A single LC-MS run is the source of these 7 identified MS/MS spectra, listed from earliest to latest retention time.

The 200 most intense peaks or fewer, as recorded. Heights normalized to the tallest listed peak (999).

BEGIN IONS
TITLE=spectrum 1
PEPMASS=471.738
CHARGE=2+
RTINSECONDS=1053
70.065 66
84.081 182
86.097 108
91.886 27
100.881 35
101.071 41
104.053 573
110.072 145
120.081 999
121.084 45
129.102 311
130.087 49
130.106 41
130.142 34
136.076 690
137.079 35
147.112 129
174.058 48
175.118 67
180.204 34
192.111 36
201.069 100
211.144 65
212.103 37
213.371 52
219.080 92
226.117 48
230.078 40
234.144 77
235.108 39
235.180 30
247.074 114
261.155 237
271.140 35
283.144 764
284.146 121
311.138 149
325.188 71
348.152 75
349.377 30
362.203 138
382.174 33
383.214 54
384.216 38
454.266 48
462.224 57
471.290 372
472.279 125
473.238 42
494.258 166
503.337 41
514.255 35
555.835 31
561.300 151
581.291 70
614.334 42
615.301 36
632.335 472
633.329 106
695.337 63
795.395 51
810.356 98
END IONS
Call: FYAAQTNK
Confidence in the match: near certain, 99%
Monoisotopic mass: 941.4607 Da
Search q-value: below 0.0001
Peak assignments: 84.081 imm. K-NH3, 101.071 imm. Q, 120.081 imm. F, 121.084 imm. F M+1, 129.102 y1-H2O+, 130.087 y1-NH3+, 130.106 y1-H2O+ M+1, 136.076 imm. Y, 137.079 imm. Y M+1, 147.112 y1+, 235.108 internal-YA, 261.155 y2+, 271.140 internal-AAQ, 283.144 a2+, 284.146 a2+ M+1, 311.138 b2+, 362.203 y3+, 382.174 b3+, 561.300 y5+, 615.301 y6-NH3+, 632.335 y6+, 795.395 y7+
Probably mixed in: MDNSPYSK/2 at m/z 471.21, with 234.144 y2+, 247.074 b2+, 494.258 y4+, 581.291 y5+, 695.337 y6+, 810.356 y7+

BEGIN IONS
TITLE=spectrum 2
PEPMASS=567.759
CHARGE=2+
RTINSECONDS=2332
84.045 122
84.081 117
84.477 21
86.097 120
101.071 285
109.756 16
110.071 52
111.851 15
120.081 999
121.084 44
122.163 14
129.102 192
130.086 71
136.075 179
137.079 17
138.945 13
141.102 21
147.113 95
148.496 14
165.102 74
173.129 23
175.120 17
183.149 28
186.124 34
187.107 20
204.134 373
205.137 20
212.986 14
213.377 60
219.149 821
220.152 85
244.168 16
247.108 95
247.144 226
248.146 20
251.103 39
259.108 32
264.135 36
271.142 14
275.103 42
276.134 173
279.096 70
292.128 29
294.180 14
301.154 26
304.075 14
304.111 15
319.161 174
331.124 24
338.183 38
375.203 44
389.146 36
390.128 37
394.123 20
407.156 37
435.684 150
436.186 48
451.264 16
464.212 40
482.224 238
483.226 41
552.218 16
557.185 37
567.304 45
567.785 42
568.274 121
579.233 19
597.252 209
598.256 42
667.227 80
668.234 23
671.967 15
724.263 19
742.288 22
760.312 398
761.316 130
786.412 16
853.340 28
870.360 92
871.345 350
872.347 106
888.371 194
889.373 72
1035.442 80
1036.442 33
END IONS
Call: VFQYDYDGK
Confidence in the match: near certain, 99%
Monoisotopic mass: 1133.5029 Da
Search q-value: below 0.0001
Peak assignments: 84.045 imm. Q-NH3, 84.081 imm. K-NH3, 101.071 imm. Q, 120.081 imm. F, 121.084 imm. F M+1, 129.102 y1-H2O+, 130.086 y1-NH3+, 136.075 imm. Y, 137.079 imm. Y M+1, 147.113 y1+, 186.124 y2-H2O+, 187.107 y2-NH3+, 204.134 y2+, 205.137 y2+ M+1, 219.149 a2+, 220.152 a2+ M+1, 247.144 b2+, 248.146 b2+ M+1, 251.103 internal-YD-CO, 264.135 internal-QY-CO, 276.134 internal-FQ, 279.096 internal-YD, 292.128 internal-QY, 301.154 y3-H2O+, 319.161 y3+, 375.203 b3+, 394.123 internal-DYD, 407.156 internal-QYD, 435.684 y7-H2O++, 436.186 y7-H2O++ M+1, 464.212 y4-H2O+, 482.224 y4+, 483.226 y4+ M+1, 557.185 internal-YDYD, 597.252 y5+, 598.256 y5+ M+1, 760.312 y6+, 761.316 y6+ M+1, 870.360 y7-H2O+, 871.345 y7-NH3+, 872.347 y7-NH3+ M+1, 888.371 y7+, 889.373 y7+ M+1, 1035.442 y8+, 1036.442 y8+ M+1

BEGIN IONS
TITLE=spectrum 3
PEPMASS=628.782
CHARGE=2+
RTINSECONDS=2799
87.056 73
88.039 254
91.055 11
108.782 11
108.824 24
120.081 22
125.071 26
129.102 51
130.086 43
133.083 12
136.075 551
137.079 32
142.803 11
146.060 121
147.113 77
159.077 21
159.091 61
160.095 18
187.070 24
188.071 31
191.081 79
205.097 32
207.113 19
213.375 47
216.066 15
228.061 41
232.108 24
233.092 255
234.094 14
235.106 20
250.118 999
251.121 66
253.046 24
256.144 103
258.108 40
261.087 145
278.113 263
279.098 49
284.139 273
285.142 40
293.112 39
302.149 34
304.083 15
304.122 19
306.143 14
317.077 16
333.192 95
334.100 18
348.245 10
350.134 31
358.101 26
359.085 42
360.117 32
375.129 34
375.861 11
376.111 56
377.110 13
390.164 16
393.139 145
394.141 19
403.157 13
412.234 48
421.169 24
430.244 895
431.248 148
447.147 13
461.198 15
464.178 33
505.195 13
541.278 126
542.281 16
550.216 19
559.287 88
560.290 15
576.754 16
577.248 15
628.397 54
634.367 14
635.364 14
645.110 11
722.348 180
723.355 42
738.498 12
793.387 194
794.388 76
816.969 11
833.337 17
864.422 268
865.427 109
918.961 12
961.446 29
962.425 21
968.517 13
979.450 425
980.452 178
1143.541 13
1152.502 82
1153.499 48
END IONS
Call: NYDAAYEPWK
Confidence in the match: near certain, 99%
Monoisotopic mass: 1255.5510 Da
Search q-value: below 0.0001
Peak assignments: 87.056 a1+, 88.039 imm. D, 129.102 y1-H2O+, 130.086 y1-NH3+, 136.075 imm. Y, 137.079 imm. Y M+1, 147.113 y1+, 159.077 internal-DA-CO, 159.091 imm. W, 160.095 imm. W M+1, 187.070 internal-DA, 207.113 internal-AY-CO, 235.106 internal-AY, 250.118 a2+, 251.121 a2+ M+1, 256.144 internal-PW-CO, 258.108 internal-DAA, 261.087 b2-NH3+, 278.113 b2+, 279.098 internal-YD, 284.139 internal-PW, 285.142 internal-PW M+1, 293.112 internal-YE, 306.143 internal-AAY, 333.192 y2+, 350.134 internal-YDA, 375.129 b3-H2O+, 376.111 b3-NH3+, 390.164 internal-YEP, 393.139 b3+, 394.141 b3+ M+1, 412.234 y3-H2O+, 421.169 internal-YDAA, 430.244 y3+, 431.248 y3+ M+1, 447.147 b4-NH3+, 464.178 b4+, 541.278 y4-H2O+, 542.281 y4-H2O+ M+1, 559.287 y4+, 560.290 y4+ M+1, 722.348 y5+, 723.355 y5+ M+1, 793.387 y6+, 794.388 y6+ M+1, 864.422 y7+, 865.427 y7+ M+1, 961.446 y8-H2O+, 962.425 y8-NH3+, 979.450 y8+, 980.452 y8+ M+1

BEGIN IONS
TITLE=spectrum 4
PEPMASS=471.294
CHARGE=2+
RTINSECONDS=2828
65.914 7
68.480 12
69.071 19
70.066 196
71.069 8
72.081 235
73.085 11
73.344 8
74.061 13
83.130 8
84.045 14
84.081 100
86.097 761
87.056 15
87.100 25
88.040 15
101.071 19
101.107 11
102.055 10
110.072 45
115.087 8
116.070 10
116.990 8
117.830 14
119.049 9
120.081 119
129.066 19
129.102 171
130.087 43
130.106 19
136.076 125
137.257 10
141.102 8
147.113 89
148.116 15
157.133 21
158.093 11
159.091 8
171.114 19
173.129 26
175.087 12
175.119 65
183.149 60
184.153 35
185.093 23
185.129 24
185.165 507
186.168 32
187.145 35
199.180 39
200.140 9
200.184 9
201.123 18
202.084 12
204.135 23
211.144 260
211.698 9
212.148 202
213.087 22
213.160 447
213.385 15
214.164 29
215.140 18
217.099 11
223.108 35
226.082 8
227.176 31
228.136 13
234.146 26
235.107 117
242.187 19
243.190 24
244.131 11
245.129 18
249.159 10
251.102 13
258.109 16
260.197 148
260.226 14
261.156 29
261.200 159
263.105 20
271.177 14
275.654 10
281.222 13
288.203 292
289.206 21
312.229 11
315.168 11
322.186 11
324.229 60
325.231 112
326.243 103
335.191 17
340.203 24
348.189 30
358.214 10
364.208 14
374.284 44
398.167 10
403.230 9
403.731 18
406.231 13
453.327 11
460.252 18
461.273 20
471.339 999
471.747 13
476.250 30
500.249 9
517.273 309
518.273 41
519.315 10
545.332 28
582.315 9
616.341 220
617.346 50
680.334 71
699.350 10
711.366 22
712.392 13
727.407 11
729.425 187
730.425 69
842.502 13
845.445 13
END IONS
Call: VLLVGGDLR
Confidence in the match: near certain, 99%
Monoisotopic mass: 940.5706 Da
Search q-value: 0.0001
Peak assignments: 72.081 imm. V, 73.085 imm. V M+1, 86.097 imm. L/I, 87.100 imm. L/I M+1, 88.040 imm. D, 158.093 y1-NH3+, 175.119 y1+, 185.165 a2+, 186.168 a2+ M+1, 199.180 internal-LL-CO, 200.184 internal-LL-CO M+1, 213.160 b2+, 214.164 b2+ M+1, 227.176 internal-LL, 271.177 y2-NH3+, 288.203 y2+, 289.206 y2+ M+1, 326.243 b3+, 403.230 y3+, 460.252 y4+, 500.249 y5-NH3+, 517.273 y5+, 518.273 y5+ M+1, 616.341 y6+, 617.346 y6+ M+1, 712.392 y7-NH3+, 729.425 y7+, 730.425 y7+ M+1, 842.502 y8+

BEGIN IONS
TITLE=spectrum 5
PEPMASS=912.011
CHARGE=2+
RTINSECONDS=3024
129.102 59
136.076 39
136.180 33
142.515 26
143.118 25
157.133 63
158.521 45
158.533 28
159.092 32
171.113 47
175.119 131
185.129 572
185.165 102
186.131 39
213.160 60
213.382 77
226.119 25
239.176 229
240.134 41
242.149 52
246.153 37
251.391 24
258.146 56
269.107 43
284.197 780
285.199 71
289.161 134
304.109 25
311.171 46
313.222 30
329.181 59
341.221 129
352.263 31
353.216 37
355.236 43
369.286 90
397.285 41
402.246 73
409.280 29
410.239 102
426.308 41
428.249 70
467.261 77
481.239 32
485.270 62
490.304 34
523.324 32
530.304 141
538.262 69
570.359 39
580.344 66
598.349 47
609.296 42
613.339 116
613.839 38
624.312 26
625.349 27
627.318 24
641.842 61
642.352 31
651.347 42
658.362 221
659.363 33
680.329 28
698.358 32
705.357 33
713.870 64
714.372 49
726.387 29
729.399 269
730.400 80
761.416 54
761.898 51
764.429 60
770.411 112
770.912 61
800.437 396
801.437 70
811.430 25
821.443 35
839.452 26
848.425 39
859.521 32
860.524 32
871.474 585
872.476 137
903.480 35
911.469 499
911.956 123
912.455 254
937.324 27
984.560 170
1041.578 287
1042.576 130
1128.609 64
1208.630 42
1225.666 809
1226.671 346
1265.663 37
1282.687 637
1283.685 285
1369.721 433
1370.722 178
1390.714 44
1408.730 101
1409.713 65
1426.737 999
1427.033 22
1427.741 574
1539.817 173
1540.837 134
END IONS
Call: IAVIGSGPSGLAAAQQLNR
Confidence in the match: near certain, 99%
Monoisotopic mass: 1822.0061 Da
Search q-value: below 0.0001
Peak assignments: 143.118 internal-AV-CO, 157.133 a2+, 171.113 internal-AV, 175.119 y1+, 185.129 b2+, 185.165 internal-VI-CO, 186.131 b2+ M+1, 213.160 internal-VI, 240.134 internal-IGS-H2O, 242.149 internal-QL, 258.146 internal-IGS, 284.197 b3+, 285.199 b3+ M+1, 289.161 y2+, 329.181 internal-SGLA, 369.286 a4+, 397.285 b4+, 402.246 y3+, 523.324 b6-H2O+, 530.304 y4+, 570.359 a7+, 580.344 b7-H2O+, 598.349 b7+, 613.339 y12++, 613.839 y12++ M+1, 641.842 y13++, 658.362 y5+, 659.363 y5+ M+1, 705.357 y15-NH3++, 713.870 y15++, 714.372 y15++ M+1, 729.399 y6+, 730.400 y6+ M+1, 761.416 y16-H2O++, 761.898 y16-NH3++, 764.429 b9-H2O+, 770.411 y16++, 770.912 y16++ M+1, 800.437 y7+, 801.437 y7+ M+1, 811.430 y17-NH3++, 821.443 b10-H2O+, 839.452 b10+, 871.474 y8+, 872.476 y8+ M+1, 984.560 y9+, 1041.578 y10+, 1042.576 y10+ M+1, 1128.609 y11+, 1208.630 y12-NH3+, 1225.666 y12+, 1226.671 y12+ M+1, 1265.663 y13-NH3+, 1282.687 y13+, 1283.685 y13+ M+1, 1369.721 y14+, 1370.722 y14+ M+1, 1408.730 y15-H2O+, 1409.713 y15-NH3+, 1426.737 y15+, 1427.741 y15+ M+1, 1539.817 y16+

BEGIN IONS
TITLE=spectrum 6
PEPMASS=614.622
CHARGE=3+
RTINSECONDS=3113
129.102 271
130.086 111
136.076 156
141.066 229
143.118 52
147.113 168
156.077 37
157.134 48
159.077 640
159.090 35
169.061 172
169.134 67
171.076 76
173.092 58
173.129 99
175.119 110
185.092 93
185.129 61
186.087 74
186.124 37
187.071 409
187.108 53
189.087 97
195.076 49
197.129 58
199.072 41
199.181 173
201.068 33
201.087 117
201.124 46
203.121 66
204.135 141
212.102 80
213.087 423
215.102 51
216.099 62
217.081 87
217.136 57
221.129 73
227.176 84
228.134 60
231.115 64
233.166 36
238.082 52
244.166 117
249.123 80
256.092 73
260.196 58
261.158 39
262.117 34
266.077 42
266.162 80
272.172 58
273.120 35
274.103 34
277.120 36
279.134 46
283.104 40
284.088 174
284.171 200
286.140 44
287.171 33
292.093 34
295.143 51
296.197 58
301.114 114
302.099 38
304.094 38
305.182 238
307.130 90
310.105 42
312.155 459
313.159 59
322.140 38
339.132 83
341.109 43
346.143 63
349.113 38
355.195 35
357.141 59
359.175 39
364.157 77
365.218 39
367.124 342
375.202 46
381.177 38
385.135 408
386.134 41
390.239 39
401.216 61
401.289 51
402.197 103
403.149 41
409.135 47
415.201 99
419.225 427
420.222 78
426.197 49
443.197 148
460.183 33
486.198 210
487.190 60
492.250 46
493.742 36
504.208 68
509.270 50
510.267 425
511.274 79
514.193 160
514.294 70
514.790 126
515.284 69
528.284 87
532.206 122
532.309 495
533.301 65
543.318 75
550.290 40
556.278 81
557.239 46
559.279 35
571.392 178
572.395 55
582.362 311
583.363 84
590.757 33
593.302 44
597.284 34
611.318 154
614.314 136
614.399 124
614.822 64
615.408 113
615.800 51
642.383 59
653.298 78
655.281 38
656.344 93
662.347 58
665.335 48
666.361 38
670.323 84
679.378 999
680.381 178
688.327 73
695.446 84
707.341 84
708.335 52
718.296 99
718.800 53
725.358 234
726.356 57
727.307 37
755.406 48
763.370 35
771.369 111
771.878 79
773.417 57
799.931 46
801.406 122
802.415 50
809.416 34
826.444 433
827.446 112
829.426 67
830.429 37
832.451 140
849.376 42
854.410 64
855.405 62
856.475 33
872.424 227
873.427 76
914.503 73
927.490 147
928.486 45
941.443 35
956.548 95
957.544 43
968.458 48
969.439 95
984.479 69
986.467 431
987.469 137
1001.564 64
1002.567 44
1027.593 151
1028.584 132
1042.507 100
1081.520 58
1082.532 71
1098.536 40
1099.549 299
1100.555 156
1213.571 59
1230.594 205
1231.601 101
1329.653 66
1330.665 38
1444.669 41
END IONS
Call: DANPDVMLNFNTPEHK
Confidence in the match: near certain, 99%
Monoisotopic mass: 1840.8414 Da
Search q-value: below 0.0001
Peak assignments: 129.102 y1-H2O+, 130.086 y1-NH3+, 147.113 y1+, 159.077 a2+, 169.061 b2-H2O+, 187.071 b2+, 266.162 y2-H2O+, 273.120 a3+, 283.104 b3-H2O+, 284.088 b3-NH3+, 284.171 y2+, 301.114 b3+, 312.155 internal-PDV, 313.159 internal-PDV M+1, 346.143 internal-DVM, 359.175 internal-MLN, 375.202 internal-LNF, 426.197 internal-NPDV, 443.197 internal-PDVM, 492.250 y4-H2O+, 493.742 y8++, 510.267 y4+, 511.274 y4+ M+1, 556.278 internal-PDVML, 593.302 y5-H2O+, 611.318 y5+, 665.335 y11++, 670.323 internal-PDVMLN, 707.341 y6-H2O+, 708.335 y6-NH3+, 725.358 y6+, 726.356 y6+ M+1, 771.369 y13++, 771.878 y13++ M+1, 854.410 y7-H2O+, 872.424 y7+, 873.427 y7+ M+1, 968.458 y8-H2O+, 969.439 y8-NH3+, 986.467 y8+, 987.469 y8+ M+1, 1082.532 y9-NH3+, 1099.549 y9+, 1100.555 y9+ M+1, 1213.571 y10-NH3+, 1230.594 y10+, 1231.601 y10+ M+1, 1329.653 y11+, 1330.665 y11+ M+1

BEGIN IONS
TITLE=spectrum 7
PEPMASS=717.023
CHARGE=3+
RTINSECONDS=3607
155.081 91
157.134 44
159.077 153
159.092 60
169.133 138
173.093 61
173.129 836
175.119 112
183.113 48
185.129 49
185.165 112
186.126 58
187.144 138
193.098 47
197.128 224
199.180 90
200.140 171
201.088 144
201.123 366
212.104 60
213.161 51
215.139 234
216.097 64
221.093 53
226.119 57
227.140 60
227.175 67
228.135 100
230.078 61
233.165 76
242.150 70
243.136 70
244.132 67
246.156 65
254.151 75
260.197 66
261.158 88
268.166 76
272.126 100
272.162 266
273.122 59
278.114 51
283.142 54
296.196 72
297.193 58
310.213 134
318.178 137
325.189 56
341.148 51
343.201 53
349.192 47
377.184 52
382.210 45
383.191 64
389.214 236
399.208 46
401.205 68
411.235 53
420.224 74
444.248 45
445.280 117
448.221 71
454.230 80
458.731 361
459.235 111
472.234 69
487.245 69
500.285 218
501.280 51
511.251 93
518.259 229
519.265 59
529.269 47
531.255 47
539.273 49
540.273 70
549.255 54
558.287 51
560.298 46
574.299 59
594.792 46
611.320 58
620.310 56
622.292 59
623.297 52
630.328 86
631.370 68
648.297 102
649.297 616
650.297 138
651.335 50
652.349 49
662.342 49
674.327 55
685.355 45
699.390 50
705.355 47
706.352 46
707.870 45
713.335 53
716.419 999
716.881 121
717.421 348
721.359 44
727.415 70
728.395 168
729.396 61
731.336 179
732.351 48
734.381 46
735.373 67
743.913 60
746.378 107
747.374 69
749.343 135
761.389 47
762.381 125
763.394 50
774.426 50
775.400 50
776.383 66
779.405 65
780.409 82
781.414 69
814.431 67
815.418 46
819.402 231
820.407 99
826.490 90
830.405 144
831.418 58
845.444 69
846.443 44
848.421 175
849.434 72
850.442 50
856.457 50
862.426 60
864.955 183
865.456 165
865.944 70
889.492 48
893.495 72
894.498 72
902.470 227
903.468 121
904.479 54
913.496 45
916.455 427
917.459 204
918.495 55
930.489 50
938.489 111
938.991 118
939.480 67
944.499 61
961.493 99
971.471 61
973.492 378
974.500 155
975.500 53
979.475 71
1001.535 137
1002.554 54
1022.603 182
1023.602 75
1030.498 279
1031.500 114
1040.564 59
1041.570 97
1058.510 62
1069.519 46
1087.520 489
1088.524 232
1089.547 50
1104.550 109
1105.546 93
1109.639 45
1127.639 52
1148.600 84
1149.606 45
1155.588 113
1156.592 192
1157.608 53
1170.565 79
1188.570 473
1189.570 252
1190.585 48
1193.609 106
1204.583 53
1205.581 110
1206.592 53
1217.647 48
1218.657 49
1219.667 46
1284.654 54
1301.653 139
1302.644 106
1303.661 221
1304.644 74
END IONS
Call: SIAEAGYGVITGGGPGIMEAGNK
Confidence in the match: near certain, 99%
Monoisotopic mass: 2148.0521 Da
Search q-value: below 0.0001
Peak assignments: 155.081 internal-GP, 157.134 internal-IA-CO, 159.077 internal-TG, 173.093 internal-AE-CO, 173.129 a2+, 183.113 b2-H2O+, 185.129 internal-IA, 185.165 internal-VI-CO, 187.144 internal-IT-CO, 193.098 internal-GY-CO, 197.128 internal-IT-H2O, 201.088 internal-AE, 201.123 b2+, 212.104 internal-GGP, 213.161 internal-VI, 215.139 internal-IT, 216.097 internal-TGG, 221.093 internal-GY, 244.132 y2-NH3+, 254.151 b3-H2O+, 261.158 y2+, 268.166 internal-PGI, 272.126 internal-AEA, 272.162 b3+, 278.114 internal-GYG, 318.178 y3+, 325.189 internal-GPGI, 377.184 internal-GYGV, 383.191 b4-H2O+, 389.214 y4+, 399.208 internal-PGIM, 401.205 b4+, 444.248 a5+, 454.230 b5-H2O+, 458.731 y9++, 459.235 y9++ M+1, 472.234 b5+, 487.245 y10++, 511.251 b6-H2O+, 518.259 y5+, 519.265 y5+ M+1, 594.792 y13++, 649.297 y6+, 650.297 y6+ M+1, 651.335 y14++, 731.336 b8-H2O+, 749.343 b8+, 762.381 y7+, 819.402 y8+, 820.407 y8+ M+1, 830.405 b9-H2O+, 848.421 b9+, 916.455 y9+, 917.459 y9+ M+1, 961.493 b10+, 1030.498 y11+, 1031.500 y11+ M+1, 1069.519 y12-H2O+, 1087.520 y12+, 1088.524 y12+ M+1, 1170.565 y13-H2O+, 1188.570 y13+, 1189.570 y13+ M+1, 1301.653 y14+

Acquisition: Sample organism: Maribacter sp. MAR_2009_72. Experimental condition: strain: MAR_2009_72 (DSM 29384); material: cells; medium: HaHa_100V with 0.3 g/L casamino acids; treatment: galactose; dose: 2 g/L; time: harvest at OD600 0.25. Digestion: trypsin. Fragment spectra were generated by HCD and measured on Q Exactive HF.